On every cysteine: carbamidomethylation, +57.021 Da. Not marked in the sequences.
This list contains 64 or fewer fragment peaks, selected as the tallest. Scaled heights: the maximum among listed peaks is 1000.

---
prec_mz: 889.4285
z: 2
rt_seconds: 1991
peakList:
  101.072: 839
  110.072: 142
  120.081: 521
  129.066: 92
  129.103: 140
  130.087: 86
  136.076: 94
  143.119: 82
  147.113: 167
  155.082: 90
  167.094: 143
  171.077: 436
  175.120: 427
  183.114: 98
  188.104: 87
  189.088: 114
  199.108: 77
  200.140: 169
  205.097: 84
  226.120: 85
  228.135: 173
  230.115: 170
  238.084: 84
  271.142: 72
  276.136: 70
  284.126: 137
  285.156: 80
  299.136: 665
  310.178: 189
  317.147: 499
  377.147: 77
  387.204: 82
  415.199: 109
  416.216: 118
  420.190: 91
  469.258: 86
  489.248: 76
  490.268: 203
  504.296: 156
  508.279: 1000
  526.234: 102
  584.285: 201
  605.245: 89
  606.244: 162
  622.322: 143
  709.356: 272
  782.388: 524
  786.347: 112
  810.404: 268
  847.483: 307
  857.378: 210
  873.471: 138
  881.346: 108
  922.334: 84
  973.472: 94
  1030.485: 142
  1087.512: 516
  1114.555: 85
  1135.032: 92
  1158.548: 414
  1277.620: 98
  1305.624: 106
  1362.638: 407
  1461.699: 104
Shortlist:
- STQVGFAGGYTSNPTYK (99%)
Modifications: none
Formula: C79H116N20O27
Calculated monoisotopic mass: 1776.8319 Da
Mass error: +5.9 ppm
Matched intensity: 66%
Precursor neutral mass: 1776.842 Da
Peaks accounted for: imm. Q at 101.072, imm. F at 120.081, int(AG) at 129.066, y(1)-H2O at 129.103, y(1)-NH3 at 130.087, imm. Y at 136.076, y(1) at 147.113, b(2)-H2O at 171.077, b(2) at 189.088, int(PT) at 199.108, int(QV-CO) at 200.140, int(GF) at 205.097, int(QV) at 228.135, int(TQ) at 230.115, int(GFA) at 276.136, int(QVG) at 285.156, b(3)-H2O at 299.136, y(2) at 310.178, b(3) at 317.147, b(4) at 416.216, y(4)-H2O at 490.268, y(4) at 508.279, y(5) at 622.322, y(6) at 709.356, y(7) at 810.404, y(8) at 973.472, y(9) at 1030.485, y(10) at 1087.512, y(11) at 1158.548, y(12) at 1305.624, y(13) at 1362.638, y(14) at 1461.699

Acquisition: This sample is of Homo sapiens origin. Sample details: clinical group: histologically normal; time: adult; material: liver; extract: basic reversed-phase peptide fractionation; method: basic reversed-phase fractionation, LTQ Orbitrap Velos; fraction: 03. The fragments were produced by HCD.